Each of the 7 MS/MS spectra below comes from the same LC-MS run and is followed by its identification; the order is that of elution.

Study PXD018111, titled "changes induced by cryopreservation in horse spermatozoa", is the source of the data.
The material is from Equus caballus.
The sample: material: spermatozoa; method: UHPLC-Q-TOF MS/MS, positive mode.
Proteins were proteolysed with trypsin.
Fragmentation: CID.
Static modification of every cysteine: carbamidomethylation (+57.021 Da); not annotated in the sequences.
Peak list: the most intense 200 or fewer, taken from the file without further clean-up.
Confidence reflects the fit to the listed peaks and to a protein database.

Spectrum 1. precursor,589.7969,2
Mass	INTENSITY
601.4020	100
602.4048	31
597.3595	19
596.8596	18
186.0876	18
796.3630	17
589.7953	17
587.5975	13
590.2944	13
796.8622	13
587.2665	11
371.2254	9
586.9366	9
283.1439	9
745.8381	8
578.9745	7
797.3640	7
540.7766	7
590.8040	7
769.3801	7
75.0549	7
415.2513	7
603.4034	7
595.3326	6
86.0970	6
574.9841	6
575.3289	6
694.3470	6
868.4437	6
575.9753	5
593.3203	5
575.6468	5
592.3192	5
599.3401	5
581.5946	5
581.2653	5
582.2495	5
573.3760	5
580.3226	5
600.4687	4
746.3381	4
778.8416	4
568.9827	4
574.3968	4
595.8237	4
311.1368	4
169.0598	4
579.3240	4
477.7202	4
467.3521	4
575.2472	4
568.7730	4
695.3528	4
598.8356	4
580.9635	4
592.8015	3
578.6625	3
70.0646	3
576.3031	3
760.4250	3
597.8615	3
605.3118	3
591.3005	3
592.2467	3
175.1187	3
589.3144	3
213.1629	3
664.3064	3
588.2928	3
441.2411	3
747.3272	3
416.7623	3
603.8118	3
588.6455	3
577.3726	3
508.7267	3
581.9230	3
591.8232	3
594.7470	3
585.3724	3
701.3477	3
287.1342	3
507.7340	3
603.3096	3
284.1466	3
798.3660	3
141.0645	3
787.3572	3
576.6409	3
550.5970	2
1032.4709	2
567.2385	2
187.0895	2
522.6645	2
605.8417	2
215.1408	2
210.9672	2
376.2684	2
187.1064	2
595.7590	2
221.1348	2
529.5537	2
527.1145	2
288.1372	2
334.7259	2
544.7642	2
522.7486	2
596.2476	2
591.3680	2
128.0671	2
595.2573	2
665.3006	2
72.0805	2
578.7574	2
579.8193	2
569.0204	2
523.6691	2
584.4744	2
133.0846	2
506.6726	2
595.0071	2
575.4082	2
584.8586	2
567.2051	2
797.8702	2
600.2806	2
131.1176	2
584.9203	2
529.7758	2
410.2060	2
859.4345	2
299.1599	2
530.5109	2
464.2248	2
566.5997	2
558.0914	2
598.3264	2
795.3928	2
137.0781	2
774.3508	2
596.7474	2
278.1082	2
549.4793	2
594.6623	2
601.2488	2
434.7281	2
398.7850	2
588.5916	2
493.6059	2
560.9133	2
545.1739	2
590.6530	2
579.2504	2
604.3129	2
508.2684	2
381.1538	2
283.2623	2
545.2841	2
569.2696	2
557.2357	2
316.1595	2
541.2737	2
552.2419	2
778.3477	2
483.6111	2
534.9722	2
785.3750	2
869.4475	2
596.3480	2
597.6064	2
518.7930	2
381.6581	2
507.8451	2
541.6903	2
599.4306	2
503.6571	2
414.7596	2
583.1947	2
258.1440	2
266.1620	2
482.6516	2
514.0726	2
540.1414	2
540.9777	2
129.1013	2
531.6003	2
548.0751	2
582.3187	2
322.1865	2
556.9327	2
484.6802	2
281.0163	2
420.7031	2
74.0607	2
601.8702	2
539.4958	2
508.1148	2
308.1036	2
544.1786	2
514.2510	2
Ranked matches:
1) YFVGDEALHK (90%)
Mass error: +2.1 ppm
Taxon: Equus caballus
Precursor neutral mass: 1177.579 Da
Explained peaks:
72.0805  imm V
86.0970  imm L/I
129.1013  y1-18
283.1439  a2
284.1466  a2 M+1
311.1368  b2
410.2060  b3
434.7281  y8^2
507.7340  b9-18^2
508.2684  y9^2
579.3240  y5-18
582.2495  b5
589.7953  p^2
590.2944  p^2 M+1
694.3470  y6-18
695.3528  y6-18 M+1
769.3801  y7
868.4437  y8
869.4475  y8 M+1
1032.4709  b9

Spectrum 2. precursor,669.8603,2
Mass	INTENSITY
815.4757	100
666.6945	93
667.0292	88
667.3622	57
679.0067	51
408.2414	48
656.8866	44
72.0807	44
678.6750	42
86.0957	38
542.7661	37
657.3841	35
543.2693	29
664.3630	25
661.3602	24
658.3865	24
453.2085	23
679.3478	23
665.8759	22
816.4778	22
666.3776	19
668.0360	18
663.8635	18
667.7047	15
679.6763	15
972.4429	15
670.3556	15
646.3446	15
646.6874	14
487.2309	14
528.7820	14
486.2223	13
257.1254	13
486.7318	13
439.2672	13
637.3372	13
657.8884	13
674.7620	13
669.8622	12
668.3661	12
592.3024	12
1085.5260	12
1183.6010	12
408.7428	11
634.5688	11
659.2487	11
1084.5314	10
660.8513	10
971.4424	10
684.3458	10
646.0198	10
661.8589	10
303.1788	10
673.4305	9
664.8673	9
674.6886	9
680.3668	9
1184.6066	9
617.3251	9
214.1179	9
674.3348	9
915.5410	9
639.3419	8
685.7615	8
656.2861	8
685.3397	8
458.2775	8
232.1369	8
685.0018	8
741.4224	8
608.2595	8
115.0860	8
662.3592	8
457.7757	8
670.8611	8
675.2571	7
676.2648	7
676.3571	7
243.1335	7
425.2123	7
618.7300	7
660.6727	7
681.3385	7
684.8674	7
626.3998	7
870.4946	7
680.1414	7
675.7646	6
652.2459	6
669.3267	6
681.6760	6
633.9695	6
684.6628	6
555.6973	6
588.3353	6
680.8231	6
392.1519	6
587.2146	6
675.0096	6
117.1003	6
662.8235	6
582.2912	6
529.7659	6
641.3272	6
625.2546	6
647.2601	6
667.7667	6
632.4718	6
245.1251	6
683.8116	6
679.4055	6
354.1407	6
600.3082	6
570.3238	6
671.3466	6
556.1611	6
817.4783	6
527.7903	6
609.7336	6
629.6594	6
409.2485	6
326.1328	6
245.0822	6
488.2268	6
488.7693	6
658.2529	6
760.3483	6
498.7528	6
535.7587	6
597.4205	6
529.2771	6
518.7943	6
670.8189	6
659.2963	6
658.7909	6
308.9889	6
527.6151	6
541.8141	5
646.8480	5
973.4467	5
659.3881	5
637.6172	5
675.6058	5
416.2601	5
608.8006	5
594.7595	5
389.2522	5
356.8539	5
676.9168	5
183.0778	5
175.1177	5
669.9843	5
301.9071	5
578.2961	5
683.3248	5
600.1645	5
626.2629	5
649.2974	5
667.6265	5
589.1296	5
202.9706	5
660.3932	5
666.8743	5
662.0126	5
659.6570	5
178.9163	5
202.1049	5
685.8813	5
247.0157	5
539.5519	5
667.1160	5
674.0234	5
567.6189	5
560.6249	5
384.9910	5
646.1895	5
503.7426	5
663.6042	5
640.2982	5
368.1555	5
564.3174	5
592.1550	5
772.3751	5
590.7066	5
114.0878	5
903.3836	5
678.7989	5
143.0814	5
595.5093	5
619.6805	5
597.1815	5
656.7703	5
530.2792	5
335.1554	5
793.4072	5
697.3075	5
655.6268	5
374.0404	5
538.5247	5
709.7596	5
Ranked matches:
1) QQNVQDPLIQR (90%)
Mass error: +0.7 ppm
Taxon: Equus caballus
Precursor neutral mass: 1337.706 Da
Explained peaks:
72.0807  imm V
86.0957  imm L/I
175.1177  y1
257.1254  b2
303.1788  y2
354.1407  b3-17
416.2601  y3
453.2085  b4-17
626.3998  y5
660.8513  p-18^2
669.8622  p^2
741.4224  y6

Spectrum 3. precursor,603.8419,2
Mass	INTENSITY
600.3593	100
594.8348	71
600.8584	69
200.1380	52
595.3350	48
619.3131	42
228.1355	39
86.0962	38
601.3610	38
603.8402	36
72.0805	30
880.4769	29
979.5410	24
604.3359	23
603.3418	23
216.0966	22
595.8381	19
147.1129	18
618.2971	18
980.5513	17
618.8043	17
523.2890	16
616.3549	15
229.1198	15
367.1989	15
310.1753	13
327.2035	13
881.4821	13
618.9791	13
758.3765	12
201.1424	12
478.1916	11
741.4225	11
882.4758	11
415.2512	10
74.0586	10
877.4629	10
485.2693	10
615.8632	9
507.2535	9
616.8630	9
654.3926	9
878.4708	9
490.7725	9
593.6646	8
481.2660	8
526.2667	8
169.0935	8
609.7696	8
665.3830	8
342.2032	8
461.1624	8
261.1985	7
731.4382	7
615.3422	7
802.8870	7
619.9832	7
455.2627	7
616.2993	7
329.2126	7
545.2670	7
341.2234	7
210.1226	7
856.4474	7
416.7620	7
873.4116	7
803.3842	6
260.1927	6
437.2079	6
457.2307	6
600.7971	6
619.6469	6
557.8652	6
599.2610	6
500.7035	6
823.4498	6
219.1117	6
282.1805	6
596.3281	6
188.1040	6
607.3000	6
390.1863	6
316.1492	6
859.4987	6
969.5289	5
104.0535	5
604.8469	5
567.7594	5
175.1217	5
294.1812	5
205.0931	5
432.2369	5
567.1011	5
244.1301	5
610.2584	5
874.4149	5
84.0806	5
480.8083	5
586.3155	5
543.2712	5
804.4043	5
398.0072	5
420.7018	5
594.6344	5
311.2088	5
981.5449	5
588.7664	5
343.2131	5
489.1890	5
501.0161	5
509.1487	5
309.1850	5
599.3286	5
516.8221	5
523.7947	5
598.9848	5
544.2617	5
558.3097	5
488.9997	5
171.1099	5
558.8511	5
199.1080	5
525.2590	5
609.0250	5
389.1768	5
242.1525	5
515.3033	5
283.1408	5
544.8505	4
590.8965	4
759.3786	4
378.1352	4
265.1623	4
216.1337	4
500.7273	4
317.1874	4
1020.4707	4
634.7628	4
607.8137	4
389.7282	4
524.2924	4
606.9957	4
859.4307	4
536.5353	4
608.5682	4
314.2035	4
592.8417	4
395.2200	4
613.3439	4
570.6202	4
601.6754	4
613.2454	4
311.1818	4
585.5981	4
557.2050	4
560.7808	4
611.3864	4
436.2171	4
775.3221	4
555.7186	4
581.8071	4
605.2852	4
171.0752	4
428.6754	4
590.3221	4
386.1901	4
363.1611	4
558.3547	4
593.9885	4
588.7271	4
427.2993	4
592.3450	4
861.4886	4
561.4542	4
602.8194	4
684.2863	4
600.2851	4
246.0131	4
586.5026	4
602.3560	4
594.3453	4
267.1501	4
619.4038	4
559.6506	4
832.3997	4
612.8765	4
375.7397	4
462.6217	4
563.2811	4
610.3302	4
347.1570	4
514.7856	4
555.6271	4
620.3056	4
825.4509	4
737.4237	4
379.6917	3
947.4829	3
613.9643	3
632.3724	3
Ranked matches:
1) QVVGSAYEIIK (99%)
Mass error: +3.0 ppm
Taxon: Equus caballus
Precursor neutral mass: 1205.669 Da
Explained peaks:
72.0805  imm V
84.0806  imm K-17
86.0962  imm L/I
147.1129  y1
200.1380  a2
201.1424  a2 M+1
210.1226  b2-18
216.0966  internal GSA
228.1355  b2
244.1301  internal VGS
260.1927  y2
310.1753  b3-17
311.1818  b3-17 M+1
327.2035  b3
367.1989  b4-17
432.2369  y8-17^2
481.2660  y9-18^2
525.2590  b6-17
594.8348  p-18^2
595.3350  p-18^2 M+1
595.8381  p-18^2 M+2
603.8402  p^2
665.3830  y5
823.4498  y7
880.4769  y8
881.4821  y8 M+1
947.4829  b9
979.5410  y9
980.5513  y9 M+1

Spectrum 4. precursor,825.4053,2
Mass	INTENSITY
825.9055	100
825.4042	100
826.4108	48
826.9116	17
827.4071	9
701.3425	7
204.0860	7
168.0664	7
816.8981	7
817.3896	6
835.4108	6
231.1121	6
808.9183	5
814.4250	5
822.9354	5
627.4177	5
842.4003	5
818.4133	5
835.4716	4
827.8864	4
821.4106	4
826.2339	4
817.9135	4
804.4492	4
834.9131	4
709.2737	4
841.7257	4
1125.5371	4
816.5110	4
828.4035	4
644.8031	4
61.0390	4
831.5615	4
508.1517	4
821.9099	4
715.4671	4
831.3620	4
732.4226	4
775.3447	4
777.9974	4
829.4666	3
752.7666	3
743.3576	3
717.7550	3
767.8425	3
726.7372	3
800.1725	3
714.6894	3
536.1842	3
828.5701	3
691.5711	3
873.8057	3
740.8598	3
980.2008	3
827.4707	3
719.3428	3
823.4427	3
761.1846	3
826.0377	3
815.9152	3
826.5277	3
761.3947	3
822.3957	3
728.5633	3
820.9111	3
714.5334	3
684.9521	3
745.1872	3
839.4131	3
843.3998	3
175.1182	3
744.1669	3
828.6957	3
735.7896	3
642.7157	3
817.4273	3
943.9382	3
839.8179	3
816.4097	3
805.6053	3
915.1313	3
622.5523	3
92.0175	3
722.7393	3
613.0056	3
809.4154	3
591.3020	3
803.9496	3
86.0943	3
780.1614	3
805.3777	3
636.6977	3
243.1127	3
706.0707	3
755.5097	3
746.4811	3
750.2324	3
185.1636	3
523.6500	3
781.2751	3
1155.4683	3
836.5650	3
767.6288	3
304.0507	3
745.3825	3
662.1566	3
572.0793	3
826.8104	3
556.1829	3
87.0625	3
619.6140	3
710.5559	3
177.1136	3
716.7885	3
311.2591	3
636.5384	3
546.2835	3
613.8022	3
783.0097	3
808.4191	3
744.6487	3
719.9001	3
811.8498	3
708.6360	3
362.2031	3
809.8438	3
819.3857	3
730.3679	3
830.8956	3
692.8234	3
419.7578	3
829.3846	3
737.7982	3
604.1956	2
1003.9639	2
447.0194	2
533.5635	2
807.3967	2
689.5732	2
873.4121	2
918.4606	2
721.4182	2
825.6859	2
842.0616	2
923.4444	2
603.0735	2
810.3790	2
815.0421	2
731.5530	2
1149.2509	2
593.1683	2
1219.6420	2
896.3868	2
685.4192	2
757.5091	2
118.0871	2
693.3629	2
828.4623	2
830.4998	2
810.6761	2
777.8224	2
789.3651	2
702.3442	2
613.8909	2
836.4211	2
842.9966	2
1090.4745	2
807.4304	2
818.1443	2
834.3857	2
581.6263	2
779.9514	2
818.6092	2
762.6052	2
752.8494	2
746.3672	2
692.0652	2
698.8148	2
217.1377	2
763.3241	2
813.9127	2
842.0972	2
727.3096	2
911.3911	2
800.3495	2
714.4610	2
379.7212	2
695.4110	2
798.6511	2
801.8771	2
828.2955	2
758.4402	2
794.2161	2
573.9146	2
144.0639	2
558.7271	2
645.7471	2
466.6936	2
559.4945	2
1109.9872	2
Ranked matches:
1) FTIYTTTEMQMKR (90%)
Mass error: +0.5 ppm
Taxon: Equus caballus
Precursor neutral mass: 1648.796 Da
Explained peaks:
86.0943  imm L/I
175.1182  y1
231.1121  b2-18
362.2031  b3
644.8031  y10^2
701.3425  y11^2
743.3576  y12-17^2
816.8981  p-17^2
822.3957  y6
825.4042  p^2
825.9055  p^2 M+1
826.4108  p^2 M+2
826.9116  p^2 M+3
923.4444  y7
1125.5371  y9

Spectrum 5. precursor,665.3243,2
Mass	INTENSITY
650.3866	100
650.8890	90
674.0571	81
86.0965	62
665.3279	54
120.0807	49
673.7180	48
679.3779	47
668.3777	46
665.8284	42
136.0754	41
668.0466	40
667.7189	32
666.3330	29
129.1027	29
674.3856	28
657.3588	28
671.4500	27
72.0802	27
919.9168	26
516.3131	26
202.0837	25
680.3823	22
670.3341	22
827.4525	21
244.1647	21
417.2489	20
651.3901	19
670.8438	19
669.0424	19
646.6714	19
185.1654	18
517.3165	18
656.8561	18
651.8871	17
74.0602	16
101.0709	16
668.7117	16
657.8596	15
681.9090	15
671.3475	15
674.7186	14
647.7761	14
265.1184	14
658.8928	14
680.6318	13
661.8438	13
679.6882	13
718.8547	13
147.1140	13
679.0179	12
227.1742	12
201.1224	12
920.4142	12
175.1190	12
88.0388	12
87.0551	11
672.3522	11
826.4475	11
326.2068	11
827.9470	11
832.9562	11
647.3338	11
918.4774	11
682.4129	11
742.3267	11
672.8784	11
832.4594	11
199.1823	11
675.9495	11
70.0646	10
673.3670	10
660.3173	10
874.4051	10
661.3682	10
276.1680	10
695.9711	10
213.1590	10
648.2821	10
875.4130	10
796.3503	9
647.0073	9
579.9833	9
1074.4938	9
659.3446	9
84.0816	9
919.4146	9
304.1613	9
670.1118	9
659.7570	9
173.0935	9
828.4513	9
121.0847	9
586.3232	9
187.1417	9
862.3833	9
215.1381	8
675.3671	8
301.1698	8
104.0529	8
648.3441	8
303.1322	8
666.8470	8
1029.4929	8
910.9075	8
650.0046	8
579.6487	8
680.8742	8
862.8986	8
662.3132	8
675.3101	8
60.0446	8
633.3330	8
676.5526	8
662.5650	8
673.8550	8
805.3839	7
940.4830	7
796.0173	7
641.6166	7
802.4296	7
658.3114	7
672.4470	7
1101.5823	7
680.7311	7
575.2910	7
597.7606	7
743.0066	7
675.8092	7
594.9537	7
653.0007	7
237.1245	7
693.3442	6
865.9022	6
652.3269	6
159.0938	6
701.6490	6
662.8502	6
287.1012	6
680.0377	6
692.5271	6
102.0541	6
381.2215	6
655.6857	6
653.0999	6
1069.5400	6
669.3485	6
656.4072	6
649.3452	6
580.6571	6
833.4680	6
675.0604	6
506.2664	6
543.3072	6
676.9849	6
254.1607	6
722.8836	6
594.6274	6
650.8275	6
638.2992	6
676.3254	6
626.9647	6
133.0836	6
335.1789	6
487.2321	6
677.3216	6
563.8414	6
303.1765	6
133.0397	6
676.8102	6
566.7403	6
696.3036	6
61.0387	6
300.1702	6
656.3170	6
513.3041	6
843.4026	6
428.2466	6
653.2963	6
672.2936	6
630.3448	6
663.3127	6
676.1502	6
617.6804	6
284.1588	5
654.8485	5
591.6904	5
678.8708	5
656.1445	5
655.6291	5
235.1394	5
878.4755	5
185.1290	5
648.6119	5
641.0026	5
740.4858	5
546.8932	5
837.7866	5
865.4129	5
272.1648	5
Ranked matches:
1) TAQWEWFHPK (90%)
Mass error: +2.9 ppm
Taxon: Equus caballus
Precursor neutral mass: 1328.634 Da
Explained peaks:
70.0646  imm P
74.0602  a1
84.0816  imm K-17
101.0709  imm Q
102.0541  imm E
120.0807  imm F
121.0847  imm F M+1
129.1027  y1-18
147.1140  y1
159.0938  imm W
173.0935  b2
244.1647  y2
381.2215  y3
487.2321  b4
656.3170  p-18^2
843.4026  y6
1029.4929  y7

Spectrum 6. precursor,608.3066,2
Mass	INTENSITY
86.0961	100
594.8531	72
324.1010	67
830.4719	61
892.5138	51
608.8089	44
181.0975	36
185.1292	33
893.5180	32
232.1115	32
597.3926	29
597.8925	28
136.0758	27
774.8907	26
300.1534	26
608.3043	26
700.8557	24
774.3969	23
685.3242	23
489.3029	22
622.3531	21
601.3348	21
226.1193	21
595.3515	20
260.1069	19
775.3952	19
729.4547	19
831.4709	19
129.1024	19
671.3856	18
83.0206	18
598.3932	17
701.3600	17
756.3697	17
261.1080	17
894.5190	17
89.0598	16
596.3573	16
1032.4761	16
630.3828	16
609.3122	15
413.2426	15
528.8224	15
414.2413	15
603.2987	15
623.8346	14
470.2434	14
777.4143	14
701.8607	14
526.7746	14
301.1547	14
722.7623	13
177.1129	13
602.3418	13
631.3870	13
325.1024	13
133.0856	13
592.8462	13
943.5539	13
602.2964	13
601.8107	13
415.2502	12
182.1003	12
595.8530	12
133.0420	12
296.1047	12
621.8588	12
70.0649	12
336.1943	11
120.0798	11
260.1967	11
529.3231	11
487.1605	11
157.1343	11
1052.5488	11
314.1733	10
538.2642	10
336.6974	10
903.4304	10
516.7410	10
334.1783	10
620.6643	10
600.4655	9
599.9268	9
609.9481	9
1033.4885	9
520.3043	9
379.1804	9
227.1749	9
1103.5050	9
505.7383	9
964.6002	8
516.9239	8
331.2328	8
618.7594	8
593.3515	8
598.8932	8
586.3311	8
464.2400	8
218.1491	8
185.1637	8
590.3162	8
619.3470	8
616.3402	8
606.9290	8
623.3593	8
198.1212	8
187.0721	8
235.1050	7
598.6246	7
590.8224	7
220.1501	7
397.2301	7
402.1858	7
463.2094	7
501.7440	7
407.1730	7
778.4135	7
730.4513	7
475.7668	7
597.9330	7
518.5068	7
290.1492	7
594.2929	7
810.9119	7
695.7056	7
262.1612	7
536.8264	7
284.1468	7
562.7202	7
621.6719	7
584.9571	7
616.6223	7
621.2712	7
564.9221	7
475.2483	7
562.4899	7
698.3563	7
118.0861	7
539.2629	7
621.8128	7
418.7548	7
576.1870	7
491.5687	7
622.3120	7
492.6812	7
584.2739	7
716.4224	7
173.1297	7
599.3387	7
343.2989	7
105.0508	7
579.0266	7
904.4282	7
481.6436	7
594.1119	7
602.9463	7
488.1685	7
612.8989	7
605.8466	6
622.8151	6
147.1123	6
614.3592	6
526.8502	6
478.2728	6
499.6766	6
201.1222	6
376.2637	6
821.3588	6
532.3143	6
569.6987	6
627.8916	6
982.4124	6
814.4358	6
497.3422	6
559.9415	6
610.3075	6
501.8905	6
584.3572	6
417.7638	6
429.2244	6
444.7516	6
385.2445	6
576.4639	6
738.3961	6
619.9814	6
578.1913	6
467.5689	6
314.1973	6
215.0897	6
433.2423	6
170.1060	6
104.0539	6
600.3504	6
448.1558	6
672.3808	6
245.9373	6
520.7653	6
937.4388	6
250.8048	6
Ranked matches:
1) YCYVAADLLK (99%)
Mass error: -1.6 ppm
Taxon: Equus caballus
Precursor neutral mass: 1214.599 Da
Explained peaks:
86.0961  imm L/I
129.1024  y1-18
133.0420  imm C(cam)
136.0758  imm Y
147.1123  y1
260.1967  y2
296.1047  a2
300.1534  internal ADL
324.1010  b2
325.1024  b2 M+1
334.1783  internal YVA
413.2426  internal ADLL
487.1605  b3
488.1685  b3 M+1
526.7746  y9^2
608.3043  p^2
630.3828  y6
631.3870  y6 M+1
729.4547  y7
730.4513  y7 M+1
892.5138  y8
893.5180  y8 M+1
894.5190  y8 M+2
1052.5488  y9

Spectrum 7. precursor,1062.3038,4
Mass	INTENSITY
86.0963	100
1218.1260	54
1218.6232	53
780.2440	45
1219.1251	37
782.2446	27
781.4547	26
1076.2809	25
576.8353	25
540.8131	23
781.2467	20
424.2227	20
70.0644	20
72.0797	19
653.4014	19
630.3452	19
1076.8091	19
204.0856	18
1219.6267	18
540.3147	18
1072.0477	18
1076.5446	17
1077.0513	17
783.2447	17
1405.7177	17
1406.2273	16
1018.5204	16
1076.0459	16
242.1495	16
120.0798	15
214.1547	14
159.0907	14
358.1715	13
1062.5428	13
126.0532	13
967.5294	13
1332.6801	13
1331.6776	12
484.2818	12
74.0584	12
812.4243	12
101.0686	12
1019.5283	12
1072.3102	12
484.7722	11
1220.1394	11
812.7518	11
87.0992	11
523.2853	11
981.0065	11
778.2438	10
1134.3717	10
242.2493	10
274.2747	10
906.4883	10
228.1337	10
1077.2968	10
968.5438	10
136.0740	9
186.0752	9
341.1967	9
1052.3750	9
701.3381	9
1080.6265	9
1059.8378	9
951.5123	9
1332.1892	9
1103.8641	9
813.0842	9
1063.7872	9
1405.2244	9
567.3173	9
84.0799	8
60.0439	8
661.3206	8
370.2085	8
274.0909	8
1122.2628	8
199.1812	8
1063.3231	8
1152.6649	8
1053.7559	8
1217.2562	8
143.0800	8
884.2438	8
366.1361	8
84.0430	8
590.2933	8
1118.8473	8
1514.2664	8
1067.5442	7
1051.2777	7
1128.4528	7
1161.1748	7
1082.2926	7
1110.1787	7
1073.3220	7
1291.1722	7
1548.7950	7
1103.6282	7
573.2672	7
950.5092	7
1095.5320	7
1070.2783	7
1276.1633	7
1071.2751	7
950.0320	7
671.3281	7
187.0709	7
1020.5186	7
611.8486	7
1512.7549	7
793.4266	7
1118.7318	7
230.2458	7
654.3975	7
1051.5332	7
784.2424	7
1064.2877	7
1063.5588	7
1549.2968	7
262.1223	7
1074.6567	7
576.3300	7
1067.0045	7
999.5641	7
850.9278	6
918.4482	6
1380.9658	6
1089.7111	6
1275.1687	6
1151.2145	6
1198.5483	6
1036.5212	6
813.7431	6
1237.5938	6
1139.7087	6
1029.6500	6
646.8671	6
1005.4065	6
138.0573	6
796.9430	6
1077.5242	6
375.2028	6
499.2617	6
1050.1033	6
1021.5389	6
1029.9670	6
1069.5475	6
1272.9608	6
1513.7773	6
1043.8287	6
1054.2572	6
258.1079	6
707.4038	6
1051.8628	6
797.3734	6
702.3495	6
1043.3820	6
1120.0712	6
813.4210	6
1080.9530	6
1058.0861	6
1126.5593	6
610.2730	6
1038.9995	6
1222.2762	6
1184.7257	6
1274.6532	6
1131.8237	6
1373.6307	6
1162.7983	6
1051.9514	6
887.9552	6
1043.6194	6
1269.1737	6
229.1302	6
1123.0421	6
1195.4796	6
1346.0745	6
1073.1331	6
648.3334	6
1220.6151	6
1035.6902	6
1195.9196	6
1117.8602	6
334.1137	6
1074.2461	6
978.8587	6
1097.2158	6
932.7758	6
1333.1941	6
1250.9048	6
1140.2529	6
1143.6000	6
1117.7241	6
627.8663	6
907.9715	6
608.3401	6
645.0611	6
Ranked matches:
1) QLQAVLQWIAASQFNIPTLYFLGDDDGQLEKLPEVSAK (85%)
Mass error: -3.2 ppm
Taxon: Equus caballus
Precursor neutral mass: 4245.186 Da
Explained peaks:
60.0439  imm S
70.0644  imm P
72.0797  imm V
84.0430  imm E-18
84.0799  imm K-17
86.0963  imm L/I
87.0992  imm L/I M+1
120.0798  imm F
136.0740  imm Y
159.0907  imm W
214.1547  a2
242.1495  b2
358.1715  internal AASQ
370.2085  b3
375.2028  internal FNI
424.2227  b4-17
523.2853  b5-17
540.3147  b5
630.3452  y6
653.4014  b6
781.4547  b7
812.4243  y22^3
812.7518  y22^3 M+1
813.0842  y22^3 M+2
813.4210  y22^3 M+3
850.9278  y16^2
950.5092  b8-17
967.5294  b8
981.0065  y18^2
1080.6265  b9
1218.1260  y22^2
1218.6232  y22^2 M+1
1219.1251  y22^2 M+2
1219.6267  y22^2 M+3
1274.6532  y23^2
1331.6776  y24^2
1332.1892  y24^2 M+1
1332.6801  y24^2 M+2
1405.2244  y25^2
1405.7177  y25^2 M+1
1406.2273  y25^2 M+2
1512.7549  y27^2